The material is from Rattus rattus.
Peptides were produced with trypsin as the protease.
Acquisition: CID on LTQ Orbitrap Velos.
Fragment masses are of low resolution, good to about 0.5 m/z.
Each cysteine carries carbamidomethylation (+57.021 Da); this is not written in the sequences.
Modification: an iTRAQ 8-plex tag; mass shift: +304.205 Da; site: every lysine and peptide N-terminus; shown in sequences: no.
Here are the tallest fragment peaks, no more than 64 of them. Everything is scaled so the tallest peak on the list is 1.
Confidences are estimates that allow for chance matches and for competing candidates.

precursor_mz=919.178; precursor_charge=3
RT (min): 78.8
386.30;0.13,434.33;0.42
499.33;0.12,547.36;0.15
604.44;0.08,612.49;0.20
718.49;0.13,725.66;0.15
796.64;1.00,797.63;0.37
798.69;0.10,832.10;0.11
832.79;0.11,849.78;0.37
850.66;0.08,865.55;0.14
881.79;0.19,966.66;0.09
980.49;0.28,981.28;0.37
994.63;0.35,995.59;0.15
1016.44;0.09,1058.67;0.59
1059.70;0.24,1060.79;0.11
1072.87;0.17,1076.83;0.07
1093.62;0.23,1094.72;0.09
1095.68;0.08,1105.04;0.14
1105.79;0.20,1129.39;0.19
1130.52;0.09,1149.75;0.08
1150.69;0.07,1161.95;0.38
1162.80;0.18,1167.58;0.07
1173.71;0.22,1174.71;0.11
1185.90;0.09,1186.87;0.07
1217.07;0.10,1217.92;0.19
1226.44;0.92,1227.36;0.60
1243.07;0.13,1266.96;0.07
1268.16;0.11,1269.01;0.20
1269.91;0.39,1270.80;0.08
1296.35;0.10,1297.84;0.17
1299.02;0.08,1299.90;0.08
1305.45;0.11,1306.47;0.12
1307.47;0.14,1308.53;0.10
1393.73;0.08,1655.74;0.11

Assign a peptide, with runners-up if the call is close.
#1 EIGNFEVGKDFDALLINPR (prob. 0.99)

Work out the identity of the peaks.
* 386.30 = y_3
* 434.33 = b_1
* 499.33 = y_4
* 547.36 = b_2
* 604.44 = b_3
* 612.49 = y_5
* 718.49 = b_4
* 725.66 = y_6
* 796.64 = y_7
* 797.63 = y_7 iso1
* 832.10 = y_12 2+
* 849.78 = b_10 2+
* 865.55 = b_5
* 881.79 = y_13 2+
* 980.49 = b_12 2+
* 994.63 = b_6
* 995.59 = b_6 iso1
* 1016.44 = b_13 2+
* 1058.67 = y_9
* 1059.70 = y_9 iso1
* 1072.87 = b_14 2+
* 1076.83 = y_16 2+
* 1093.62 = b_7
* 1094.72 = b_7 iso1
* 1105.04 = y_17 2+
* 1129.39 = b_15 2+
* 1150.69 = b_8
* 1161.95 = y_18 2+
* 1173.71 = y_10
* 1174.71 = y_10 iso1
* 1185.90 = b_16 2+
* 1243.07 = b_17 2+

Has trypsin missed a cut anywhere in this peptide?
1 missed, following K9.

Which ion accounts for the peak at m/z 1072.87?
At m/z 1072.87: b_14 2+, corresponding to the first 14 residues (EIGNFEVGKDFDAL), charge 2+.